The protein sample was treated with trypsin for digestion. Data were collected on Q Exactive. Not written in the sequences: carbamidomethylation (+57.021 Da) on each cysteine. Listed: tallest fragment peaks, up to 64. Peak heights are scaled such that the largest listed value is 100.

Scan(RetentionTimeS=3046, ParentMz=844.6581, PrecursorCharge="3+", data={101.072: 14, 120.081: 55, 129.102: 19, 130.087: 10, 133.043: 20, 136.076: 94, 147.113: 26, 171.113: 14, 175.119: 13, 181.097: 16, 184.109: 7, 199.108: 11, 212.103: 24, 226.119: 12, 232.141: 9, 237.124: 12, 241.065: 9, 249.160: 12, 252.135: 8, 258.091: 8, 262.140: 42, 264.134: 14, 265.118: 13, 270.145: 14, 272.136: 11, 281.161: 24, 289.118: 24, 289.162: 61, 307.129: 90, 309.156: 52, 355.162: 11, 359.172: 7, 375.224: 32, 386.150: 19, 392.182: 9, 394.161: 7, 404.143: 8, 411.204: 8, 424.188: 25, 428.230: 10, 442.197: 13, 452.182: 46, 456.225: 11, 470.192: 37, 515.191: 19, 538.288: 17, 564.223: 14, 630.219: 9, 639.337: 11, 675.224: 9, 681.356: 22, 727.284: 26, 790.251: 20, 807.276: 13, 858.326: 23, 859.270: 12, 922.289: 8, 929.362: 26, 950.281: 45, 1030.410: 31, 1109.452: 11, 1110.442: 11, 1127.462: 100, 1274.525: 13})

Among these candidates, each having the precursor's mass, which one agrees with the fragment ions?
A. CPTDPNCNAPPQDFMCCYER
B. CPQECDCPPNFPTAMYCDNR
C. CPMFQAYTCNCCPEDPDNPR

It is B, CPQECDCPPNFPTAMYCDNR. b and y ions matched: 2 for A, 15 for B and 2 for C.

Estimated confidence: confident
Annotation: 101.072 = imm Q | 120.081 = imm F | 133.043 = a1 | 136.076 = imm Y | 171.113 = int. PT-28 | 175.119 = y1 | 181.097 = int. PT-18 | 184.109 = int. PN-28 | 199.108 = int. PT | 212.103 = int. PN | 226.119 = int. PQ | 252.135 = int. PTA-18 | 258.091 = b2 | 270.145 = int. PTA | 272.136 = y2-17 | 289.162 = y2 | 309.156 = int. PPN | 355.162 = int. PQE | 359.172 = int. PNF | 386.150 = b3 | 456.225 = int. PPNF | 515.191 = b4 | 564.223 = y4 | 630.219 = int. PQECD | 675.224 = b5 | 727.284 = y5 | 790.251 = b6 | 858.326 = y6 | 922.289 = a7 | 929.362 = y7 | 950.281 = b7 | 1030.410 = y8 | 1109.452 = y9-18 | 1110.442 = y9-17 | 1127.462 = y9 | 1274.525 = y10